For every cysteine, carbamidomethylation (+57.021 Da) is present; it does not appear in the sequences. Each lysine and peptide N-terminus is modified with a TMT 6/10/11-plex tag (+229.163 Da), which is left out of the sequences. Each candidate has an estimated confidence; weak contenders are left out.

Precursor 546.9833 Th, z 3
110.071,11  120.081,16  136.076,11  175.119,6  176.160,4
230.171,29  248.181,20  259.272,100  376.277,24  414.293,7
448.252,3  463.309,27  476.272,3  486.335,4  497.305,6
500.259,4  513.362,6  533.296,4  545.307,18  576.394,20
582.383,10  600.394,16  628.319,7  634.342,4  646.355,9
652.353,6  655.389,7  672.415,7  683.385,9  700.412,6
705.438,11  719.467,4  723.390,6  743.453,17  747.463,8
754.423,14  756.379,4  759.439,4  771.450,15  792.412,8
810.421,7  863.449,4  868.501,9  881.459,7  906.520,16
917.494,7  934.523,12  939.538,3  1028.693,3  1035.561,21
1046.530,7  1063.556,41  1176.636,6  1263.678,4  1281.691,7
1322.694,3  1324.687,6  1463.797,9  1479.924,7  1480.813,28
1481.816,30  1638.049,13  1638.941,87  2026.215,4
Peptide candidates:
* RQWAYELSK (99%)
Precursor mass error: -0.9 ppm
Matched intensity: 46%
Cleavages seen: 6 of 8
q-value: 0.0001
From protein: Succinate dehydrogenase iron-sulfur subunit (sdhB, P08066)
Taxon: Bacillus subtilis
Order not fixed by the main ion series: R1-W3
Ion assignments:
110.071,11 [unassigned]  120.081,16 [unassigned]  136.076,11 [imm(Y)]  175.119,6 [unassigned]  176.160,4 [unassigned]
230.171,29 [whole tag]  248.181,20 [unassigned]  259.272,100 [unassigned]  376.277,24 [y1]  414.293,7 [unassigned]
448.252,3 [unassigned]  463.309,27 [y2]  476.272,3 [unassigned]  486.335,4 [a2]  497.305,6 [b2-NH3]
500.259,4 [unassigned]  513.362,6 [unassigned]  533.296,4 [unassigned]  545.307,18 [unassigned]  576.394,20 [y3]
582.383,10 [unassigned]  600.394,16 [unassigned]  628.319,7 [unassigned]  634.342,4 [unassigned]  646.355,9 [unassigned]
652.353,6 [unassigned]  655.389,7 [unassigned]  672.415,7 [a3]  683.385,9 [b3-NH3]  700.412,6 [b3]
705.438,11 [y4]  719.467,4 [unassigned]  723.390,6 [unassigned]  743.453,17 [a4]  747.463,8 [unassigned]
754.423,14 [b4-NH3]  756.379,4 [unassigned]  759.439,4 [unassigned]  771.450,15 [b4]  792.412,8 [unassigned]
810.421,7 [unassigned]  863.449,4 [unassigned]  868.501,9 [y5]  881.459,7 [unassigned]  906.520,16 [unassigned]
917.494,7 [b5-NH3]  934.523,12 [unassigned]  939.538,3 [y6]  1028.693,3 [unassigned]  1035.561,21 [a6]
1046.530,7 [b6-NH3]  1063.556,41 [b6]  1176.636,6 [b7]  1263.678,4 [b8]  1281.691,7 [unassigned]
1322.694,3 [unassigned]  1324.687,6 [unassigned]  1463.797,9 [unassigned]  1479.924,7 [unassigned]  1480.813,28 [unassigned]
1481.816,30 [unassigned]  1638.049,13 [unassigned]  1638.941,87 [precursor]  2026.215,4 [unassigned]

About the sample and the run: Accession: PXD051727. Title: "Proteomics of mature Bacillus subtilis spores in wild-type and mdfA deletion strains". The sample originates from Bacillus subtilis PY79. Conditions of this sample: strain: PY79; material: mature spores; extract: high pH reversed-phase peptide fraction; fraction: 6. The protease here was trypsin. These spectra were measured on Orbitrap Fusion.